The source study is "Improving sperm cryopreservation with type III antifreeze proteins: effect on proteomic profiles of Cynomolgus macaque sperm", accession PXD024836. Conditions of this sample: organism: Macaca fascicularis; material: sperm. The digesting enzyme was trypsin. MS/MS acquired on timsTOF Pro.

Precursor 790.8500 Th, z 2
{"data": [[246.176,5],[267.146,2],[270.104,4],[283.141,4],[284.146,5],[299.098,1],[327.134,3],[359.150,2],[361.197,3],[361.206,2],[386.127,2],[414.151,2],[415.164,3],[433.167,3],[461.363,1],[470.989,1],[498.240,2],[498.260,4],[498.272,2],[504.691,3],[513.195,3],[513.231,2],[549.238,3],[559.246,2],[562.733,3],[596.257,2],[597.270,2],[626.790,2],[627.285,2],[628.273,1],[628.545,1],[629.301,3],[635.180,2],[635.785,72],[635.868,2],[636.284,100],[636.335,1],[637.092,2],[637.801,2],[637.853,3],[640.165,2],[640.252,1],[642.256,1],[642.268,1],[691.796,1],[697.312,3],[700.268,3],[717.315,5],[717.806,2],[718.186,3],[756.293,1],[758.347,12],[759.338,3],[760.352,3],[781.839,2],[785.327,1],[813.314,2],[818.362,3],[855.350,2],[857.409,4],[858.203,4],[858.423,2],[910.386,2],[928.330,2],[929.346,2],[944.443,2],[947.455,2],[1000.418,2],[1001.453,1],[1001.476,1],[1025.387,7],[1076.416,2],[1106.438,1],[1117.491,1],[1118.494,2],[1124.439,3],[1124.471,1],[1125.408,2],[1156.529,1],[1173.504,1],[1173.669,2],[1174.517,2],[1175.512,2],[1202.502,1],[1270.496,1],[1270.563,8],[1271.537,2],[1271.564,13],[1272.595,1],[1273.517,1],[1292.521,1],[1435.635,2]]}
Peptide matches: {"FYPGDGSVEMHDVK": "99%"}
Calculated mass: 1579.6977 Da
Explained intensity: 63%
Observed mass: 1579.685 Da
Specificity: one end was not made by the enzyme
Annotated peaks: 246.18 = y(2), 270.10 = int. PGD, 283.14 = a(2), 359.15 = int. DGSV, 361.21 = y(3), 433.17 = int. YPGD, 498.27 = y(4), 626.79 = y(12)-H2O++, 629.30 = y(5), 635.79 = y(12)++, 636.28 = y(12)++ iso1, 717.32 = y(13)++, 717.81 = b(13)++, 758.35 = y(6), 781.84 = precursor-H2O++, 857.41 = y(7), 944.44 = y(8), 1001.48 = y(9), 1173.50 = y(11), 1202.50 = b(11)-H2O, 1270.56 = y(12), 1271.56 = y(12) iso1